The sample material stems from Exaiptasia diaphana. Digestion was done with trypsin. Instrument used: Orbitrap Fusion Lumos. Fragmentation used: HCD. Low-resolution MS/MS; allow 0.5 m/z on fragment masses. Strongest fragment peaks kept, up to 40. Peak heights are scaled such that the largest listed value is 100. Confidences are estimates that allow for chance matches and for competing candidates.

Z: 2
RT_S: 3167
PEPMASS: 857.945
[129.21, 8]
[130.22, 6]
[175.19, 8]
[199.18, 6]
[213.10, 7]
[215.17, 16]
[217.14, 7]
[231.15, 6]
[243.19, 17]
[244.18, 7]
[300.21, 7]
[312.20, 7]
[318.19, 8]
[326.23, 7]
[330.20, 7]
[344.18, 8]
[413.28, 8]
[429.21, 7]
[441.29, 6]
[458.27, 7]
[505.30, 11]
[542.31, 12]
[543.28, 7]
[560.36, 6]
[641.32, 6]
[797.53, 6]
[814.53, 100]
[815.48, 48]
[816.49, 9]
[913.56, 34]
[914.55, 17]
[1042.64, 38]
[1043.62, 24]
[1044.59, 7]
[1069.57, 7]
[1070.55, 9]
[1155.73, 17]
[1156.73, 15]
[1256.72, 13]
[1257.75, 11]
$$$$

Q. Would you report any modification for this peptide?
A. No.

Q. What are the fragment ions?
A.
175.19,y1
505.30,y5
814.53,y8
913.56,y9
1042.64,y10
1155.73,y11
1256.72,y12
243.19,b2
330.20,b3
560.36,b5
344.18,y3-NH3
797.53,y8-NH3
312.20,b3-H2O
441.29,b4-H2O
542.31,b5-H2O
215.17,a2
1069.57,a10
815.48,y8 iso1
914.55,y9 iso1
1043.62,y10 iso1
1156.73,y11 iso1
1257.75,y12 iso1

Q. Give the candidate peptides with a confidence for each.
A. LESETLEVPVISGGER
Confidence: 0.99
Alternatives: -

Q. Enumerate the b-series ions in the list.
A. b2, b3 and b5.

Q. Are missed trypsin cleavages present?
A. Missed sites: 0.

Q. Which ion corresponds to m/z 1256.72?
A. m/z 1256.72 corresponds to y12, i.e. the last 12 residues (TLEVPVISGGER), charge 1+.